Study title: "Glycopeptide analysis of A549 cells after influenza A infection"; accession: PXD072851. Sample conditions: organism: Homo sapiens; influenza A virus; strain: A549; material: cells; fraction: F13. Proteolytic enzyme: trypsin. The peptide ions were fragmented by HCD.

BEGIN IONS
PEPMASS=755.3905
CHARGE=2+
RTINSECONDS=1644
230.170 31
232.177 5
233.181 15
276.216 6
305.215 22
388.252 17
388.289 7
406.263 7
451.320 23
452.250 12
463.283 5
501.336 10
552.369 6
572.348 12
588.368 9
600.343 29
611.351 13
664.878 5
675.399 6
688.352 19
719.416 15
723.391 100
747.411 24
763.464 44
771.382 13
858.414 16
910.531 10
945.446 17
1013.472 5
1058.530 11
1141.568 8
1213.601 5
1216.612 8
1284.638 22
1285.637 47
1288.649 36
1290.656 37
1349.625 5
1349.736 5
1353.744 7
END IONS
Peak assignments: 451.32 -> y_1 +K[+304.2071]; 611.35 -> y_2 +C[+57.0215]; 771.38 -> y_3 +C[+57.0215]; 858.41 -> y_4 +S; 945.45 -> y_5 +S; 1058.53 -> y_6 +L; 452.25 -> b_1 +[+304.2071]-M[+15.9949]; 501.34 -> b_2-CH4SO; 588.37 -> b_3-CH4SO; 675.40 -> b_4-CH4SO; 723.39 -> precursor-CH4SO(2+); 305.22 -> cleaved tag
Likeliest peptide: [+304.2071]-M[+15.9949]LSSC[+57.0215]C[+57.0215]K[+304.2071], 0.99
PTMs: a TMTpro tag on the N-terminus, oxidation on M1, carbamidomethylation on C5, carbamidomethylation on C6 and a TMTpro tag on K7 | Formula: C49[13C]14H110N12[15N]4O19S3 | Calculated monoisotopic mass: 1508.7646 Da | Precursor mass error: +1.2 ppm | Backbone bonds with an ion: 6 of 6 | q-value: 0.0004 | Protein match: Syntaxin-binding protein 1 (STXBP1, P61764) | Residues: 40-46 | Protein's organism: Homo sapiens | Residues whose order the peaks leave open: none